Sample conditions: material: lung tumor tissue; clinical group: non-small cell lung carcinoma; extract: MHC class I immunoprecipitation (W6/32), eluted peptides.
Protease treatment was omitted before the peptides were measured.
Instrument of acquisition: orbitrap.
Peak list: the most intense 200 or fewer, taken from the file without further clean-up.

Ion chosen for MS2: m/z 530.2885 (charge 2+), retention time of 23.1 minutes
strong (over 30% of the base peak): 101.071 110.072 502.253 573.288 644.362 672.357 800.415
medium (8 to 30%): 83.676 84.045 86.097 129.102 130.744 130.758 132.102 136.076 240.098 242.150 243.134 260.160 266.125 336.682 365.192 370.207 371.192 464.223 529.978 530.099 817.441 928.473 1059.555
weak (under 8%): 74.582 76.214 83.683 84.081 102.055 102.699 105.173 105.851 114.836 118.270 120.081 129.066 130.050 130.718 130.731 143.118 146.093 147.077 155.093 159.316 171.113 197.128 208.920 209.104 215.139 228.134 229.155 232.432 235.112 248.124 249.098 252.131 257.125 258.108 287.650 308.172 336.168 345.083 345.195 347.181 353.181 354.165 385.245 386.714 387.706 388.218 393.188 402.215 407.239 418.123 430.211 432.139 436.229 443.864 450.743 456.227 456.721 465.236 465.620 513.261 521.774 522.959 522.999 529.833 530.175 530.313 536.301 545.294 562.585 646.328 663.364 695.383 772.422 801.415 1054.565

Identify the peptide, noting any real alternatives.
1. HQVHAVQQL - 99%

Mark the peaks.
Q-NH3 immonium = 84.045, L/I immonium = 86.097, Q immonium = 101.071, H immonium = 110.072, y1 = 132.102, internal AV-CO = 143.118, internal AV = 171.113, internal HA = 209.104, internal QV = 228.134, y2-H2O = 242.150, y2-NH3 = 243.134, b2-NH3 = 249.098, internal QQ = 257.125, y2 = 260.160, b2 = 266.125, internal VHA = 308.172, b6^2+ = 336.682, b3-H2O = 347.181, b3 = 365.192, y3-H2O = 370.207, y3-NH3 = 371.192, y3 = 388.218, internal VHAV = 407.239, internal QVHA = 436.229, b8-NH3^2+ = 456.227, b4 = 502.253, prec-NH3^2+ = 521.774, a5 = 545.294, b5 = 573.288, a6 = 644.362, b6 = 672.357, y6 = 695.383, a7 = 772.422, b7 = 800.415, b7 13C = 801.415, b8 = 928.473